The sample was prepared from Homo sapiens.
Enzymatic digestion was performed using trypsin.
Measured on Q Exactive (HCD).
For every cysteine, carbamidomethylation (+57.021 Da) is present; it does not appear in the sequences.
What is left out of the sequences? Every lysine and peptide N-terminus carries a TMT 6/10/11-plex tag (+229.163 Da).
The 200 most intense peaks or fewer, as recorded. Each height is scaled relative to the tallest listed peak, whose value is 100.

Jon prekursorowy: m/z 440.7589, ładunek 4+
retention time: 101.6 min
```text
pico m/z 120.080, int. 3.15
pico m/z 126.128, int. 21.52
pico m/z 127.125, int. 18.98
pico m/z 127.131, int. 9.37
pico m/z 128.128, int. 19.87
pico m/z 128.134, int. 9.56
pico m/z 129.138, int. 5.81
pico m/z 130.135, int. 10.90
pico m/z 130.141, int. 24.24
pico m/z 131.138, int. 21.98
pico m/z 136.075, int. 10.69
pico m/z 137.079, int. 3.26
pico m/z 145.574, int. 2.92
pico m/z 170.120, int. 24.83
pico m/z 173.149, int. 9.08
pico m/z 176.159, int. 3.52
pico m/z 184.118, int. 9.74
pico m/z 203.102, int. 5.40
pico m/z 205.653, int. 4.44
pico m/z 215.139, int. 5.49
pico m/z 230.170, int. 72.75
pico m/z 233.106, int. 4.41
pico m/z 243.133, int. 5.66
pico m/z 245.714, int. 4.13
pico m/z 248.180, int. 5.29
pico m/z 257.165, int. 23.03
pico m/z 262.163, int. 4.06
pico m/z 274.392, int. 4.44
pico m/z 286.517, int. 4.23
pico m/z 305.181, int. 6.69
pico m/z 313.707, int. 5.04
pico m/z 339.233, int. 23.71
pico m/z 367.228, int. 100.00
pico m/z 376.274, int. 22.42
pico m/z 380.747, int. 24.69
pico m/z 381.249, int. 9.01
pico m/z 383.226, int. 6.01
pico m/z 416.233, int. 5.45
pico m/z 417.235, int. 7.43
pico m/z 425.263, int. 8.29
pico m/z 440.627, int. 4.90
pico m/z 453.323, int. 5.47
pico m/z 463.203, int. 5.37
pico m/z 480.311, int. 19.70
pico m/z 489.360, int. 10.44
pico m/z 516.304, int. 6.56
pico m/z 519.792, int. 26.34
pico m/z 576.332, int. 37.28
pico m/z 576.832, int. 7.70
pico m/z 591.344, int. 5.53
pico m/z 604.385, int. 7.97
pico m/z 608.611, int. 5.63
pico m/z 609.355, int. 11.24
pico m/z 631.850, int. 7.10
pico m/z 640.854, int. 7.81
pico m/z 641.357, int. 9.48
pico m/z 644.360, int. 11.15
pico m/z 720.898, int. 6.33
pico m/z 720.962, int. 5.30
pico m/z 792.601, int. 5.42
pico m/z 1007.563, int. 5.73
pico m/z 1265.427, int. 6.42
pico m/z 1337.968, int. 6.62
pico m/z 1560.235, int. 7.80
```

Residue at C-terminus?
Lysine, written K.

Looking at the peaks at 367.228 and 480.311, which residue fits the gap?
The gap is 113.083, which matches leucine or isoleucine (L/I), residue mass 113.084.

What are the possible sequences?
HLELYDRDLK
Probability: 99%

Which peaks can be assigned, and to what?
y1 376.274 | y2 489.360 | y3 604.385 | y4++ 380.747 | y6++ 519.792 | y7++ 576.332 | y8++ 640.854 | b1 367.228 | b1++ 184.118 | b2 480.311 | b3 609.355 | b3++ 305.181 | y8-H2O++ 631.850 | b3-H2O 591.344 | a1 339.233 | int LE-CO 215.139 | int LE 243.133 | imm. Y 136.075 | intact tag 230.170 | tag reporter 126.128 | tag reporter 127.125 | tag reporter 127.131 | tag reporter 128.128 | tag reporter 128.134 | tag reporter 129.138 | tag reporter 130.135 | tag reporter 130.141 | tag reporter 131.138 | y4++ iso1 381.249 | y7++ iso1 576.832 | y8++ iso1 641.357

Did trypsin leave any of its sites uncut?
Yes, 1: after R7.